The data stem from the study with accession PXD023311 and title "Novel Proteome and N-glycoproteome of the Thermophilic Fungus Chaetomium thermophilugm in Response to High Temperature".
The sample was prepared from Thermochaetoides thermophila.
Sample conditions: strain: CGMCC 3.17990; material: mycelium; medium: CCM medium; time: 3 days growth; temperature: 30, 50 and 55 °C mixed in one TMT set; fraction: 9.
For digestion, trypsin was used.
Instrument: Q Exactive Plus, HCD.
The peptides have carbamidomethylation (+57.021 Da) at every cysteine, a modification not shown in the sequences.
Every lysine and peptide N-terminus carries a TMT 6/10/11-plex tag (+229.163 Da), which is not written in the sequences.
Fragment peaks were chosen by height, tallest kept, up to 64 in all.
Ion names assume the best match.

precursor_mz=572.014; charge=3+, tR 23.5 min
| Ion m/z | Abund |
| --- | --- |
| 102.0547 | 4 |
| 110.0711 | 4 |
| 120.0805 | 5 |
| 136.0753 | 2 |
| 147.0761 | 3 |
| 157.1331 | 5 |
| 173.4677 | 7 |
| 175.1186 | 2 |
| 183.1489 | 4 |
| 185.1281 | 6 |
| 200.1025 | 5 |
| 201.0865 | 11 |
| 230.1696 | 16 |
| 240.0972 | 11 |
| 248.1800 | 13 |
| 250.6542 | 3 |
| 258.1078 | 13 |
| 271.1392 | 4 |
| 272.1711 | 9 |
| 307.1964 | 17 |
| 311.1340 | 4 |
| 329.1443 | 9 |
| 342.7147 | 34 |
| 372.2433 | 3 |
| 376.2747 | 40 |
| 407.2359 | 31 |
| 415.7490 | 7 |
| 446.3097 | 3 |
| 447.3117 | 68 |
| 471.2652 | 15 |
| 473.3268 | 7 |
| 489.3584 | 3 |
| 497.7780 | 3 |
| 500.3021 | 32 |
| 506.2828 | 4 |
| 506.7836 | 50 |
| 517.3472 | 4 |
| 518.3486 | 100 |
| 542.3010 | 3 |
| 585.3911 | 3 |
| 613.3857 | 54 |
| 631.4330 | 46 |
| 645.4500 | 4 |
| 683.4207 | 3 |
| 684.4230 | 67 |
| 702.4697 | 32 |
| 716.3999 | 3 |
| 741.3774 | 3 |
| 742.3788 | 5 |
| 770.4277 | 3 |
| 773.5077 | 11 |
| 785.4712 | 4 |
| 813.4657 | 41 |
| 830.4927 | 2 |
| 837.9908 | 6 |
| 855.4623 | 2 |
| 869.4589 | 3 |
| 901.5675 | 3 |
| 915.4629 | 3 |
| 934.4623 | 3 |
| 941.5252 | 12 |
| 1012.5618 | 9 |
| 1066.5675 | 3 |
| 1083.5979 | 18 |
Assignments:
m/z 376.2747: y1
m/z 447.3117: y2
m/z 518.3486: y3
m/z 631.4330: y4
m/z 702.4697: y5
m/z 773.5077: y6
m/z 901.5675: y7
m/z 372.2433: b2
m/z 500.3021: b3
m/z 613.3857: b4
m/z 684.4230: b5
m/z 813.4657: b6
m/z 941.5252: b7
m/z 1012.5618: b8
m/z 1083.5979: b9
m/z 1066.5675: b9-NH3
m/z 585.3911: a4
m/z 785.4712: a6
m/z 157.1331: internal-LA-CO
m/z 185.1281: internal-LA
m/z 200.1025: internal-AQ
m/z 201.0865: internal-AE
m/z 240.0972: internal-EQ-H2O
m/z 258.1078: internal-EQ
m/z 271.1392: internal-QAA
m/z 311.1340: internal-AEQ-H2O
m/z 329.1443: internal-AEQ
m/z 102.0547: imm E
m/z 230.1696: whole tag
ID: AAQLAEQAAIAAK
Conf.: 0.99
Elemental formula: C70[13C]8H134N18[15N]2O22
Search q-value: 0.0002
Protein match: Peroxisomal ATPase PEX1 (CTHT_0057230, G0SCH3)
Protein positions: 1156-1168
Observed mass: 1713.020 Da